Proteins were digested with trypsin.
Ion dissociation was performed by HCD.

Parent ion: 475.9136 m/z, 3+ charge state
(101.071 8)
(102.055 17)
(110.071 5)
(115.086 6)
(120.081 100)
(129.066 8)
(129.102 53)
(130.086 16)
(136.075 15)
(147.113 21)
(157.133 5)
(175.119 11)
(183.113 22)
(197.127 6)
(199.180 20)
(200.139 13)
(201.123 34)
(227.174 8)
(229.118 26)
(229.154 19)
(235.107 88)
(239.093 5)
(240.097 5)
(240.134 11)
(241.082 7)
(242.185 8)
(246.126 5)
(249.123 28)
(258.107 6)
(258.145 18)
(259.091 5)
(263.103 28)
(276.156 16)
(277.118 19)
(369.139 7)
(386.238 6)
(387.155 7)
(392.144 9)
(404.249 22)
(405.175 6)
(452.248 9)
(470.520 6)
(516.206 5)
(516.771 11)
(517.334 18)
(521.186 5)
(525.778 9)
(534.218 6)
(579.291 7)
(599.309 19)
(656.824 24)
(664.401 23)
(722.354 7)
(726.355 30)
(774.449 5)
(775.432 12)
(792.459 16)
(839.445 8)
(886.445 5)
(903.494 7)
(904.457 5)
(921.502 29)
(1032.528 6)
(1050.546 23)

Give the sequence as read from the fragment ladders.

The precursor m/z of 475.9136 at charge 3+ translates to a neutral mass of 1424.719 Da.

y ladder, read from the C-terminal end, beginning with water plus a proton (19.018):
y1 147.113: +128.095 = K
y2 276.156: +129.043 = E
y3 404.249: +128.093 = K
y4 517.334: +113.085 = L/I
y5 664.401: +147.067 = F
y6 792.459: +128.058 = Q
y7 921.502: +129.043 = E
y8 1050.546: +129.044 = E
Beyond the last y ion, up to the whole peptide (MH+): 375.18 = unidentified residues

What the steps support is [gap 375.18]EEQFLKEK; they leave the rest open. Read L as L or I.

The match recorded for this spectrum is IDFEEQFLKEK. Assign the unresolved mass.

Gap 375.18 -> IDF (375.179)
The whole peptide comes to 1424.719 Da, against 1424.719 measured.

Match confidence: 99%
Peak annotations:
- 147.113: y1
- 276.156: y2
- 404.249: y3
- 517.334: y4
- 664.401: y5
- 792.459: y6
- 921.502: y7
- 1050.546: y8
- 525.778: y8^2+
- 599.309: y9^2+
- 656.824: y10^2+
- 229.118: b2
- 129.102: y1-H2O
- 130.086: y1-NH3
- 258.145: y2-H2O
- 386.238: y3-H2O
- 774.449: y6-H2O
- 775.432: y6-NH3
- 903.494: y7-H2O
- 452.248: y7-H2O^2+
- 1032.528: y8-H2O
- 516.771: y8-H2O^2+
- 201.123: a2
- 235.107: int. DF-CO
- 240.097: int. EQ-H2O
- 241.082: int. EE-H2O
- 242.185: int. LK
- 249.123: int. FE-CO
- 258.107: int. EQ
- 259.091: int. EE
- 263.103: int. DF
- 277.118: int. FE
- 392.144: int. DFE
- 405.175: int. EQF
- 521.186: int. DFEE
- 534.218: int. FEEQ
- 101.071: imm(Q)
- 102.055: imm(E)
- 120.081: imm(F)